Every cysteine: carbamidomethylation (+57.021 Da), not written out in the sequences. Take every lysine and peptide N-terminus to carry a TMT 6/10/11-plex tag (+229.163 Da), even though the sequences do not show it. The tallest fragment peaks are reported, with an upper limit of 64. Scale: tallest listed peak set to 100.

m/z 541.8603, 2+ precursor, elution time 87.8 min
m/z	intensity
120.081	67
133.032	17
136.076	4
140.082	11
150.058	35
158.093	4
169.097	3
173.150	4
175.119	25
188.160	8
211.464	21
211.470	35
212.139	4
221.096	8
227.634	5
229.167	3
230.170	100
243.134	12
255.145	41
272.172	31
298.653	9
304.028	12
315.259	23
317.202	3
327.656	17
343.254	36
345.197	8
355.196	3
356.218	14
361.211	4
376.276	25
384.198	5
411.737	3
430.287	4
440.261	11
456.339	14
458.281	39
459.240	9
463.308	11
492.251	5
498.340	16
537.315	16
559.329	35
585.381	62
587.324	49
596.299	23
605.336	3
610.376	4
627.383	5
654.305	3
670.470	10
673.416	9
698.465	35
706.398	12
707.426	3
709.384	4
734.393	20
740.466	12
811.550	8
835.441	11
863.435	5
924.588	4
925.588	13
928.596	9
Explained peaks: 175.12 -> y_1+ +R; 272.17 -> y_2+ +P; 498.34 -> y_4+ +LI; 627.38 -> y_5+ +E; 740.47 -> y_6+ +L; 343.25 -> b_1+ +I; 456.34 -> b_2+ +L; 585.38 -> b_3+ +E; 698.47 -> b_4+ +L; 811.55 -> b_5+ +I; 158.09 -> y_1-NH3+; 255.15 -> y_2-NH3+; 315.26 -> a_1+; 670.47 -> a_4+; 356.22 -> internal LEL; 230.17 -> cleaved tag
Proposed sequence: ILELIPR
Match confidence: 95%
Runners-up: LLELLPR (5%)
I/L variants: identical fragment masses.
Modifications: only the fixed ones; Calculated mass: 1081.7062 Da; Precursor error: -0.2 ppm; Explained intensity: 41%; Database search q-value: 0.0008; Observed mass: 1081.706 Da; Order not shown by the fragments: none

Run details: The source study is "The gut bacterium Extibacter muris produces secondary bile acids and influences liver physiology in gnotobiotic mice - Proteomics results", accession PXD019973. The sample derives from Mus musculus. Sample details: material: liver. The digest was prepared with trypsin. Mass spectrometer: Q Exactive HF.